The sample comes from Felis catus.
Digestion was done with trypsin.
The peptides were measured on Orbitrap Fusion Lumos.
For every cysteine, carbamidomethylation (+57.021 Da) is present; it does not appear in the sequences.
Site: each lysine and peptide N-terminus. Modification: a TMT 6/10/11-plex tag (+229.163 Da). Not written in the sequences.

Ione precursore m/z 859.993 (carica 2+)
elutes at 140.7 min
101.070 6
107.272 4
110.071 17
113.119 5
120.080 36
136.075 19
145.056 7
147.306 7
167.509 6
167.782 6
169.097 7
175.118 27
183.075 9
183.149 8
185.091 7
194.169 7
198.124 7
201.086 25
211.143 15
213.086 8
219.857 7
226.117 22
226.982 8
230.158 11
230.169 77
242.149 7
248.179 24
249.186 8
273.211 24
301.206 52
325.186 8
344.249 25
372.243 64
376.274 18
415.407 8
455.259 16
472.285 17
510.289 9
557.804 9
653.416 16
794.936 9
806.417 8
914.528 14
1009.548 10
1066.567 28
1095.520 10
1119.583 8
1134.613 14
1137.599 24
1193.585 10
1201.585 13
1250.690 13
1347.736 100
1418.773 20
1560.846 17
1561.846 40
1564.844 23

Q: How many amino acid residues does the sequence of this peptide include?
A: 15 residues long.

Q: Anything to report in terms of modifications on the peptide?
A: No, there is none to report.

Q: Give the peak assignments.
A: 175.118 y1 +R, 472.285 y4 +PIS, 1009.548 y9, 1066.567 y10 +G, 1137.599 y11 +A, 1250.690 y12 +L, 1347.736 y13 +P, 1418.773 y14 +A, 301.206 b1 +A, 372.243 b2 +A, 653.416 b5 +PLA, 914.528 b8 +GFG, 1134.613 b10 +YG, 455.259 y4-NH3, 1119.583 y11-H2O, 273.211 a1, 344.249 a2, 169.097 int(AP), 183.149 int(PL-CO), 211.143 int(PL), 242.149 int(LAG), 120.080 imm. F, 136.075 imm. Y, 230.169 cleaved tag

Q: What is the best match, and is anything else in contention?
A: AAPLAGFGYGLPISR (0.99)

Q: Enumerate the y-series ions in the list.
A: y1, y4, y9, y10, y11, y12, y13 and y14.

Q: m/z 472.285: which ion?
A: m/z 472.285 = y4; the last 4 residues (PISR), charge 1+.

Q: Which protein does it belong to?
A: Protein-serine/threonine kinase (PDK3, A0ABI7YB08), residues 318 to 332.

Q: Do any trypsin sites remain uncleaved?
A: None present.